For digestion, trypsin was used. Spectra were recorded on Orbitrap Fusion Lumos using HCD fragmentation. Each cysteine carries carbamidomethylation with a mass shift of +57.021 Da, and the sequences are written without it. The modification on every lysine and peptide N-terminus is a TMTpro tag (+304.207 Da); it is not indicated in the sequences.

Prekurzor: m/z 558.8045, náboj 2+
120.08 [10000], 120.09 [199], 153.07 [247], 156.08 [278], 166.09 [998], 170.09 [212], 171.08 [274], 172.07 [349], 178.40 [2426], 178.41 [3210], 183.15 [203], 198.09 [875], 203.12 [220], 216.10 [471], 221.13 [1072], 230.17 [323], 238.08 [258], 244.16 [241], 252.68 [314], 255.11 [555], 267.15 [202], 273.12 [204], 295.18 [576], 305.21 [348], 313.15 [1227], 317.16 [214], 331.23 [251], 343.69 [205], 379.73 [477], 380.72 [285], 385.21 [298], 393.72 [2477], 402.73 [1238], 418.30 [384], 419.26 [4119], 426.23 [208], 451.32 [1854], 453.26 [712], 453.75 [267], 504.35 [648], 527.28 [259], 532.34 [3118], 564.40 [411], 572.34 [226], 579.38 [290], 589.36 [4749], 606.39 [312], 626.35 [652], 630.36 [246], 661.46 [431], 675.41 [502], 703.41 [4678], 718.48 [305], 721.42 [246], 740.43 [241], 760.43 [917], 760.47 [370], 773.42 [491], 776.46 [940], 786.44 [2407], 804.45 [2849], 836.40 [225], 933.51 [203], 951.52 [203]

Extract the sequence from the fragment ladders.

Given a precursor m/z of 558.8045 and a charge of 2+, the neutral mass equals 1115.594 Da.

We read the b series from the N-terminus, starting from a proton (1.007):
b1 419.26: +418.25 = N with the terminal +304.21
b2 532.34: +113.08 = L/I
b3 589.36: +57.02 = G
b4 703.41: +114.05 = N
b5 804.45: +101.04 = T
b6 951.52: +147.07 = F
Final b -> MH+ less water: 147.07 = F

NIGNTFF matches; calculated mass 1115.594 Da. Caveat: nothing in these steps tells L from I.

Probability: 99%
Identified fragments: 120.08 [imm. F], 166.09 [y1], 172.07 [int. GN], 198.09 [int. NT-H2O], 216.10 [int. NT], 255.11 [int. GNT-H2O], 273.12 [int. GNT], 305.21 [whole tag], 313.15 [y2], 419.26 [b1], 504.35 [a2], 532.34 [b2], 572.34 [b3-NH3], 589.36 [b3], 675.41 [a4], 703.41 [b4], 776.46 [a5], 786.44 [b5-H2O], 804.45 [b5], 933.51 [b6-H2O], 951.52 [b6]